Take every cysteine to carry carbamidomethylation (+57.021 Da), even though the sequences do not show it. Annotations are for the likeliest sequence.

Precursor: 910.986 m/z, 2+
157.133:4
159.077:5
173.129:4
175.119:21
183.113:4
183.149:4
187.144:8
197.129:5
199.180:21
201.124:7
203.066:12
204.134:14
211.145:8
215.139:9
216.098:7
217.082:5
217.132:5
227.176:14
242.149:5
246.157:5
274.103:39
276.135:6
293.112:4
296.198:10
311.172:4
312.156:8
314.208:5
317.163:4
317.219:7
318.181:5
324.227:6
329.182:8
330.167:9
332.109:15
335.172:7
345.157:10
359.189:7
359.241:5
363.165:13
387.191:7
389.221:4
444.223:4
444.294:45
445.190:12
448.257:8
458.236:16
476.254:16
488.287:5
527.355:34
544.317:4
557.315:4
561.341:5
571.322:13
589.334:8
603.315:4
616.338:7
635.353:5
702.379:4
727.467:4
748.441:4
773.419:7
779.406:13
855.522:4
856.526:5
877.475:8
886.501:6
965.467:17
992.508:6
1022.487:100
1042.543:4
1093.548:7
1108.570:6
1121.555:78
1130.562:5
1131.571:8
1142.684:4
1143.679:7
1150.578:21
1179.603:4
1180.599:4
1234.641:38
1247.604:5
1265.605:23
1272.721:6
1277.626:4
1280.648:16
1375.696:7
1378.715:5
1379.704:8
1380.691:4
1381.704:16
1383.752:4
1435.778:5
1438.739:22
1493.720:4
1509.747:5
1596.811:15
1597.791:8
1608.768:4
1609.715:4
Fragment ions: 204.134 -> y2; 317.219 -> y3; 527.355 -> y5; 727.467 -> y7; 855.522 -> y8; 1142.684 -> y11; 203.066 -> b2; 274.103 -> b3; 387.191 -> b4
Match: SDALYESSIQSLPLLGK
Match confidence: 90%
Elemental formula: C81H133N19O28
Theoretical neutral mass: 1819.9567 Da
Explained intensity: 12%
Backbone bonds with an ion: 9 of 16
Protein: Phosphoribosylaminoimidazole-succinocarboxamide synthase (purC, Q1LR36)
Residues: 2-18
Residues whose order the peaks leave open: S1-D2, Y5-E6, S7-I9, S11-L12, P13-L14, G16-K17

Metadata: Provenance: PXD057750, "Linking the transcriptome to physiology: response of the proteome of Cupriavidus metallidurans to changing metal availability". The sample analysed here came from Cupriavidus metallidurans CH34. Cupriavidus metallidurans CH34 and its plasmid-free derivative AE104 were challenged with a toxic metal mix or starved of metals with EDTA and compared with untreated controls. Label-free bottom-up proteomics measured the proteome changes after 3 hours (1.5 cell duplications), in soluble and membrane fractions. Sample details: medium: Tris-buffered mineral salt medium with sodium gluconate. Protease for the digest: trypsin. Instrument and fragmentation method: Orbitrap Exploris 480, HCD.